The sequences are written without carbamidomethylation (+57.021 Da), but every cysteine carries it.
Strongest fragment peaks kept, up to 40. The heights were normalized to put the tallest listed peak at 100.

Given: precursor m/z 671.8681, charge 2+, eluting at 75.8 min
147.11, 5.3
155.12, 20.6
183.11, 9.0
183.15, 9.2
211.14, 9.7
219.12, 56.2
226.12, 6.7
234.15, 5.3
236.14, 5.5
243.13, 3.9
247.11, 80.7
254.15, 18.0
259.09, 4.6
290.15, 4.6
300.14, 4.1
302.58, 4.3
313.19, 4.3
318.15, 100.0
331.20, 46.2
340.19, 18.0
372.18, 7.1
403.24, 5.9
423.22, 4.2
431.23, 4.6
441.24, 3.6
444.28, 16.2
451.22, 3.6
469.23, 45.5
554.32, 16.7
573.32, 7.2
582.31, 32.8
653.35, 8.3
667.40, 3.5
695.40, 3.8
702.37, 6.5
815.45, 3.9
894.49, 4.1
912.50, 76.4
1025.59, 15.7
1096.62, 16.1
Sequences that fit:
1. M[+15.9949]VAIPLEELPSK, probability 0.99
Calculated mass: 1341.7214 Da
Mass error: +0.2 ppm
Intensity explained: 88%
Species: Cajanus cajan
Precursor neutral mass: 1341.722 Da
Residues whose order the peaks leave open: M1-V2
Peak assignments: 147.11 = y1, 183.11 = b2-CH4SO, 183.15 = internal IP-CO, 211.14 = internal IP, 219.12 = a2, 234.15 = y2, 243.13 = internal LE, 247.11 = b2, 254.15 = b3-CH4SO, 259.09 = internal EE, 290.15 = a3, 300.14 = b3-H2O, 313.19 = y3-H2O, 318.15 = b3, 331.20 = y3, 340.19 = internal PLE, 372.18 = internal LEE, 403.24 = a4, 431.23 = b4, 444.28 = y4, 469.23 = internal PLEE, 573.32 = y5, 582.31 = internal PLEEL, 702.37 = y6, 815.45 = y7, 894.49 = y8-H2O, 912.50 = y8, 1025.59 = y9, 1096.62 = y10

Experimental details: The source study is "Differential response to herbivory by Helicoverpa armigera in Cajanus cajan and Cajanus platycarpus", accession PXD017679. The material is from Cajanus cajan. Sample details: material: leaf. The protease used was trypsin. The peptides were measured on Q Exactive HF.